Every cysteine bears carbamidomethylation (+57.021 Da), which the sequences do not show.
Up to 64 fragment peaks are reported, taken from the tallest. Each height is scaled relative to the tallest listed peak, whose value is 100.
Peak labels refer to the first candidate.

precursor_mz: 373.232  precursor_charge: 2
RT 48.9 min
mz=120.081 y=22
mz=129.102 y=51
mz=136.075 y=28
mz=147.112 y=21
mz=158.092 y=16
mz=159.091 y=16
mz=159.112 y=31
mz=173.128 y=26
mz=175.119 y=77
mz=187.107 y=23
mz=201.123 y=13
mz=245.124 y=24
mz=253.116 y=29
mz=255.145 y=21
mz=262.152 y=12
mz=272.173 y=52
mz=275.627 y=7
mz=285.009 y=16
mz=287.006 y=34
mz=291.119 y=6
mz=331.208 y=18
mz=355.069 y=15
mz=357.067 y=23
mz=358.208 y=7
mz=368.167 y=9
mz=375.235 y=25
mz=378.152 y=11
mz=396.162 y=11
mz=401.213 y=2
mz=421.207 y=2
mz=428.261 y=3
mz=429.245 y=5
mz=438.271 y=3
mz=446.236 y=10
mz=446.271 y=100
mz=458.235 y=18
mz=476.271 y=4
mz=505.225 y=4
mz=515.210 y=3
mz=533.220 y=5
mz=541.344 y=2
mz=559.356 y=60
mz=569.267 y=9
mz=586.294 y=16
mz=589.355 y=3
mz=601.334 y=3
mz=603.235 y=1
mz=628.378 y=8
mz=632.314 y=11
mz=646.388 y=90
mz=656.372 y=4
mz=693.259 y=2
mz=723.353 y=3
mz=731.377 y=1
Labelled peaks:
175.119 y1 +R
262.152 y2 +S
375.235 y3 +I
446.271 y4 +A
559.356 y5 +I
646.388 y6 +S
187.107 b2 +VS
158.092 y1-NH3
245.124 y2-NH3
358.208 y3-NH3
428.261 y4-H2O
429.245 y4-NH3
541.344 y5-H2O
628.378 y6-H2O
159.112 a2
173.128 SI-CO internal
201.123 SI internal
Proposed peptides:
#1 VSIAISR (prob. 99%)
Formula: C32H60N10O10; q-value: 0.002; Measured neutral mass: 744.449 Da
Looks chimeric with: HGNSHQGEPR/3 at m/z 373.51, with y2 272.173, b4 396.162, y3 401.213, y4 458.235, b5 533.220, y5 586.294, y6 723.353

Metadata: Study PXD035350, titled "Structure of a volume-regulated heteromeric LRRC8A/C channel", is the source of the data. Species in the dataset: Homo sapiens and Mus musculus. Peptides were generated by digestion with trypsin. Instrument for these spectra: Orbitrap Exploris 480.